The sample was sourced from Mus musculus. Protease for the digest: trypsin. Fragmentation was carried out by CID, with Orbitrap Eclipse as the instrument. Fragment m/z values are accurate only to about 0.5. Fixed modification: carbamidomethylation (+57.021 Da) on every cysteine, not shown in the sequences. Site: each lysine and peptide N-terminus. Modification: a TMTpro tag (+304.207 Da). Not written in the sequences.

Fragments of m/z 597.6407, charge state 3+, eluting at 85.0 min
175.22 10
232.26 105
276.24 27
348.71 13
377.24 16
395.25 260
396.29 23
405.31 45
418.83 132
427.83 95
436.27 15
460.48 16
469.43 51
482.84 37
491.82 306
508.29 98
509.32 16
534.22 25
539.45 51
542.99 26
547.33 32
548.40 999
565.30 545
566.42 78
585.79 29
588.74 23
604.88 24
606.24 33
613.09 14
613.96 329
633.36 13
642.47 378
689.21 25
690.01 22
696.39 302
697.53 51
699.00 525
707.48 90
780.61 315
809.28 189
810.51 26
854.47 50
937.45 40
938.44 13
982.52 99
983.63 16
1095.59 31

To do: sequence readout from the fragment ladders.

The neutral mass of the precursor (m/z 597.6407, 3+) is 1789.900 Da.

Reading the y ions from the C-terminus, with water plus a proton (19.018) as the start:
y2 232.26: +213.24 = a gap (could be G + R, or N + V, in either order)
y3 395.25: +162.99 = Y
y4 508.29: +113.04 = L/I
y5 565.30: +57.01 = G
y6 696.39: +131.09 = M
y8 937.45: +241.06 = a gap (could be L/I + Q, in either order)
From the end of the y ladder to the whole peptide (MH+): 853.46 = a gap (residues unknown)

b ladder, read from the N-terminal end, beginning with a proton (1.007):
b(n) 606.24: +605.23 = a gap (could be D + W, after taking off the terminal +304.21, in either order)
b(n) 707.48: +101.24 = T
b(n) 854.47: +146.99 = F
b(n) 982.52: +128.05 = Q
b(n) 1095.59: +113.07 = L/I

The steps fix [gap 605.23]TFQLMGLY[gap 213.24], where a mass stands for residues that they leave open. L = Leu or Ile.

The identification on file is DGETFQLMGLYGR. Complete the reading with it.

605.23 Da is (+304.21)-DGE, whose residues add up to 605.298.
213.24 Da is GR, whose residues add up to 213.123.
Calculated mass 1789.899 Da; observed 1789.900 Da.

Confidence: 0.99
Fragment assignments:
232.26	y2
395.25	y3
508.29	y4
565.30	y5
696.39	y6
405.31	y7^2+
937.45	y8
469.43	y8^2+
542.99	y9^2+
606.24	b3
707.48	b4
854.47	b5
427.83	b5^2+
982.52	b6
491.82	b6^2+
1095.59	b7
548.40	b7^2+
613.96	b8^2+
642.47	b9^2+
699.00	b10^2+
780.61	b11^2+
377.24	y3-H2O
547.33	y5-H2O
482.84	b6-H2O^2+
539.45	b7-H2O^2+
604.88	b8-H2O^2+
809.28	b12^2+ or y7
396.29	y3 isotope
509.32	y4 isotope
566.42	y5 isotope
697.53	y6 isotope
938.44	y8 isotope
983.63	b6 isotope